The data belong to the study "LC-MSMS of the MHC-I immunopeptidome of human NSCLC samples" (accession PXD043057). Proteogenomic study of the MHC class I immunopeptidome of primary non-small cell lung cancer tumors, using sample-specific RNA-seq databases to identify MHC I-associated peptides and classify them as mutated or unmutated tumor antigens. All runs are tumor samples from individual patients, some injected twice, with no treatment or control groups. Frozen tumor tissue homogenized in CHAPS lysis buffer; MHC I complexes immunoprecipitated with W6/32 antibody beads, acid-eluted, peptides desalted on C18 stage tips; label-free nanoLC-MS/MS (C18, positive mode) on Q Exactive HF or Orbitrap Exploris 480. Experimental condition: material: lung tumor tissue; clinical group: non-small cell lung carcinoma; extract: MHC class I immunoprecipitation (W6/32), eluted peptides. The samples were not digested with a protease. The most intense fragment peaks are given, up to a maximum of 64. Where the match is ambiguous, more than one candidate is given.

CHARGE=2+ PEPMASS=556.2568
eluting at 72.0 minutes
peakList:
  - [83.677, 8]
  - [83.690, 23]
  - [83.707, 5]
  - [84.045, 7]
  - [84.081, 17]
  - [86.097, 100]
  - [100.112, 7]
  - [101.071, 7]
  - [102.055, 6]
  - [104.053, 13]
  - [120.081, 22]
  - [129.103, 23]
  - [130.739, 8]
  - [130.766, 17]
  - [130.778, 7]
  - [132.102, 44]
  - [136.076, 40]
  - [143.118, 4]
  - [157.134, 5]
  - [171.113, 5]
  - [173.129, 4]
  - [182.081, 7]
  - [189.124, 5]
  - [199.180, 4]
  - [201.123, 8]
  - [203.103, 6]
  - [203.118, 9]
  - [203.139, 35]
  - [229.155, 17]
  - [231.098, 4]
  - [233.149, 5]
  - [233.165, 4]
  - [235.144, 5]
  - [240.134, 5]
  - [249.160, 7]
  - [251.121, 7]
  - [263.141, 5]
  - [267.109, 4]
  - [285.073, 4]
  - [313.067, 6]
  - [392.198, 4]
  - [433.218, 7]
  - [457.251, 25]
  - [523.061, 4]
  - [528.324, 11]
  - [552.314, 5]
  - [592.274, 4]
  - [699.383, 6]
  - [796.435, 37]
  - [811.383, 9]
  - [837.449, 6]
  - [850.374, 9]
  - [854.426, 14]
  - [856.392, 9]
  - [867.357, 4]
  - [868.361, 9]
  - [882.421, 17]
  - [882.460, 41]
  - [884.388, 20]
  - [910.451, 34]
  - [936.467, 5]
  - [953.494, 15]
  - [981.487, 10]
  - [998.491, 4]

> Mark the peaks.
132.102,y1
263.141,y2
267.109,b2
592.274,b5
84.045,imm. E-H2O
86.097,imm. L/I
101.071,imm. Q
102.055,imm. E
104.053,imm. M

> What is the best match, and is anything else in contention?
  HEPDIEQML (85%)
  something unlisted (15%)
Further peaks fit a co-eluting peptide: LSDPFYRTL (2+, m/z 556.29): b2 201.123, y2 233.149, y4 552.314, y5 699.383, y6 796.435, y8 998.491